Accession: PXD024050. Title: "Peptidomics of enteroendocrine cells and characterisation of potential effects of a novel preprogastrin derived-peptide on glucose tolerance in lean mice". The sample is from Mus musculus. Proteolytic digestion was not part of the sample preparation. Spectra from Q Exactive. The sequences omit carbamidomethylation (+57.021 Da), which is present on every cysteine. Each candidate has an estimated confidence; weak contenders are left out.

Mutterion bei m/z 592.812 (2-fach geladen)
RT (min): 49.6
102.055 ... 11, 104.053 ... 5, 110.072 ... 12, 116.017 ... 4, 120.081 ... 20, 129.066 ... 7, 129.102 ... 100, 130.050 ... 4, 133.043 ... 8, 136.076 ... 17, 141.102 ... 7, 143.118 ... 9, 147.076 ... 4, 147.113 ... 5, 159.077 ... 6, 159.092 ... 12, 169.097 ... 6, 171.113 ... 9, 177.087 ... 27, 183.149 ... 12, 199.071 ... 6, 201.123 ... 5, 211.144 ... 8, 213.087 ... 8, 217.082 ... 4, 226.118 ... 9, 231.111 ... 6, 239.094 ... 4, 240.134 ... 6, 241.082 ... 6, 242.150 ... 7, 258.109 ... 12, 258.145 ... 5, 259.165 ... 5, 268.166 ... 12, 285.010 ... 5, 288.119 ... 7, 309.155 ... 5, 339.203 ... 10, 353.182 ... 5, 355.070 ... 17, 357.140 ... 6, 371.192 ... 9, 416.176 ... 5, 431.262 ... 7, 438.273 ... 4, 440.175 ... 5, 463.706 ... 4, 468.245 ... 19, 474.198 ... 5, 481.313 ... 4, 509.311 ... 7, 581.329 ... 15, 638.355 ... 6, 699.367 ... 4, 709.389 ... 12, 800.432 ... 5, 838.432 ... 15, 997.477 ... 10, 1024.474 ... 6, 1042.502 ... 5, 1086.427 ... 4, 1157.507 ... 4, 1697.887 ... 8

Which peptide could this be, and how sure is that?
VAPLGAELQESA
Match probability: 99%

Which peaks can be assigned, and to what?
102.06,imm E
143.12,a2
159.08,y2-18
171.11,b2
177.09,y2
268.17,b3
288.12,y3-18
416.18,y4-18
438.27,b5
481.31,a6
509.31,b6
638.36,b7
997.48,y10-17

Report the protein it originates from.
Apolipoprotein A-I (Apoa1, Q00623), residues 142 to 153.

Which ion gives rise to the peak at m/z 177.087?
The peak at m/z 177.087 is the ion y2, which here means the last 2 residues (SA), charge 1+.

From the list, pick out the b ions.
b2, b3, b5, b6 and b7.

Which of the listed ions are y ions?
y2.